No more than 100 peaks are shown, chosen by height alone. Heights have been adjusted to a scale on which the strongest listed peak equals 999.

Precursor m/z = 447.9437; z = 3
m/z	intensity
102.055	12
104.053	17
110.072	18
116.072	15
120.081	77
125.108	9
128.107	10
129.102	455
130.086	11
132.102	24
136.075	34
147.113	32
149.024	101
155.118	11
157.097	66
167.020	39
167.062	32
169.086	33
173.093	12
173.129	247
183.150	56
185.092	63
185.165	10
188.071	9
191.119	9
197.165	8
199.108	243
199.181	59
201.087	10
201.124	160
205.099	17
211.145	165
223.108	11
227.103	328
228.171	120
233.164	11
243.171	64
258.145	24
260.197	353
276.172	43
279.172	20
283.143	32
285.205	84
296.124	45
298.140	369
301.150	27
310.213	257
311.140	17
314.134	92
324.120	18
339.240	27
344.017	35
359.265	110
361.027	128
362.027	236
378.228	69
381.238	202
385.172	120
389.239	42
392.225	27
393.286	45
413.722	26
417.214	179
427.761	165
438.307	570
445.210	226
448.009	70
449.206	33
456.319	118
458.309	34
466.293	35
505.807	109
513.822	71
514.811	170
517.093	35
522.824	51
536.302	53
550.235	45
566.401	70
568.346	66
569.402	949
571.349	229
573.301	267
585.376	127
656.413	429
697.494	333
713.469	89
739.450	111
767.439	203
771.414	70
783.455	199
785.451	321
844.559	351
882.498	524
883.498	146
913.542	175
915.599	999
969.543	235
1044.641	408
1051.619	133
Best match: ISPEAFKPLVKL (99%)
PTMs: none; Molecular formula: C65H108N14O16; Precursor error: +1.9 ppm; Intensity explained: 50%; Cleavages seen: 9 of 11; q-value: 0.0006; Protein's organism: Mus musculus; Neutral mass: 1340.809 Da; Residues the ladder does not order: I1-S2, P8-L9
Fragment ions: 102.055 E immonium, 120.081 F immonium, 132.102 y1+, 173.129 a2+, 201.124 b2+, 243.171 y2-NH3+, 260.197 y2+, 285.205 y5++, 296.124 internal-SPE-H2O, 298.140 internal-PEA, 310.213 internal-PLV, 314.134 internal-SPE, 339.240 internal-KPL, 359.265 y3+, 381.238 y10+++, 385.172 internal-SPEA, 438.307 internal-KPLV, 445.210 internal-PEAF, 458.309 y8++, 513.822 y9-H2O++, 522.824 y9++, 569.402 y5+, 571.349 y10++, 573.301 internal-PEAFK, 697.494 y6+, 844.559 y7+, 915.599 y8+, 1044.641 y9+

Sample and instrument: Sample from Mus musculus. Dentaries cleaned, crushed, HCl-demineralised; pellet resuspended in ammonium bicarbonate/DTT/urea, trypsin digested; nano-LC C18 120 min gradient on Q Exactive, DDA top-10, label-free spectral counting. The sample: strain: CBB6F1; material: mandible (dentary); genotype: wild type; treatment: post-mortem at 21 °C; time: 24 h post-mortem. Enzyme used for proteolysis: trypsin. For these measurements the instrument was Q Exactive.